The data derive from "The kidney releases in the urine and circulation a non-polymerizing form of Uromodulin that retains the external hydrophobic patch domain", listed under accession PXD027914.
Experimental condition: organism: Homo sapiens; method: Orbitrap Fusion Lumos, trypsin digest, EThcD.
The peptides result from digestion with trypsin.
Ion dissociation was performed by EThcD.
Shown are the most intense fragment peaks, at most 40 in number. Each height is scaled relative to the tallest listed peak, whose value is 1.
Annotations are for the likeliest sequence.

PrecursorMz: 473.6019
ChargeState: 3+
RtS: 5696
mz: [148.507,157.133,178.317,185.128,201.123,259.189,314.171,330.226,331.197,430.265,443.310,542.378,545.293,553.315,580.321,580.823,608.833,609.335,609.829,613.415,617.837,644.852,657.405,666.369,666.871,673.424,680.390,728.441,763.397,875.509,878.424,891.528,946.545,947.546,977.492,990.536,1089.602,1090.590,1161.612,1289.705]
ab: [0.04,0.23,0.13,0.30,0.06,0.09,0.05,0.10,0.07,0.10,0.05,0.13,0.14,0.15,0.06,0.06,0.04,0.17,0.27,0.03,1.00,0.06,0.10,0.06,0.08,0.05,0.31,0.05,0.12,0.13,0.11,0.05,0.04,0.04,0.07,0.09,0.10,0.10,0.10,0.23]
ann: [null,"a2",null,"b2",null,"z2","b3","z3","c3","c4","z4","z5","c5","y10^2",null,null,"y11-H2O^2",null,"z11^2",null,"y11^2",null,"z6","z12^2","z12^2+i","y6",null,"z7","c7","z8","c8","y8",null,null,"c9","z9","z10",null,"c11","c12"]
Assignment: AIEVDFADVLAKK (prob. 99%)
PTMs: none | Formula: C65H107N15O20 | Mass error: +1.5 ppm | Cleavages seen: 12 of 12 | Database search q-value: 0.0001 | Precursor neutral mass: 1417.784 Da